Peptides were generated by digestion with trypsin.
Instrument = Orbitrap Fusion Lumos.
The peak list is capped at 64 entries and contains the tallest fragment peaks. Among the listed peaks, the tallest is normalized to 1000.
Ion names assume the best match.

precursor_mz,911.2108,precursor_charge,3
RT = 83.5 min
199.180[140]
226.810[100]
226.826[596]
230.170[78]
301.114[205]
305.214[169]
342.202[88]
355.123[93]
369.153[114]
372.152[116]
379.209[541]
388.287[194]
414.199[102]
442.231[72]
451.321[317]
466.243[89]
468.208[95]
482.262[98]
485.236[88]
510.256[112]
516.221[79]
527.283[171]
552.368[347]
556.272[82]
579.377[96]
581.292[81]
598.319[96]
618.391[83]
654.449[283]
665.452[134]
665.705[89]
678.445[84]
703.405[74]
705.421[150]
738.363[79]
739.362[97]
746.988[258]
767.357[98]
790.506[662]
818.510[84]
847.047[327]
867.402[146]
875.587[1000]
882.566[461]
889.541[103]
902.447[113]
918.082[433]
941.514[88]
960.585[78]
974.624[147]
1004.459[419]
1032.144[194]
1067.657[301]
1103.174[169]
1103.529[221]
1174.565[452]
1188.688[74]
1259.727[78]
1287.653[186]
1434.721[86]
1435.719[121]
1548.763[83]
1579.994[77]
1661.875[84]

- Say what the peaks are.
  y1 (451.321); y2 (552.368); y3 (665.452); y5 (875.587); y6(2+) (654.449); y8(2+) (746.988); y9 (1579.994); y9(2+) (790.506); y10(2+) (847.047); y11(2+) (882.566); y12(2+) (918.082); y13(2+) (974.624); y14(2+) (1032.144); y15(2+) (1067.657); y16(2+) (1103.174); b3 (342.202); b5 (527.283); b6 (598.319); b5-NH3 (510.256); b6-NH3 (581.292); b8-NH3 (767.357); a2 (199.180); internal DNA (301.114); internal DNAA (372.152); internal LDNA (414.199); internal GQK(+304.21) (618.391); internal SGQK(+304.21) (705.421); cleaved tag (305.214)

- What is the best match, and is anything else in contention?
  * LLDNAAADLAAISGQK(+304.21)PLITK(+304.21), 99%

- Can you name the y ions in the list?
  y1, y2, y3, y5, y6, y8, y9, y10, y11, y12, y13, y14, y15 and y16.

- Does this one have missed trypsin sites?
  Missed cleavages: none.

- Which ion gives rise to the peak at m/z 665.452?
  Assignment for m/z 665.452: y3, i.e. the last 3 residues (ITK), charge 1+.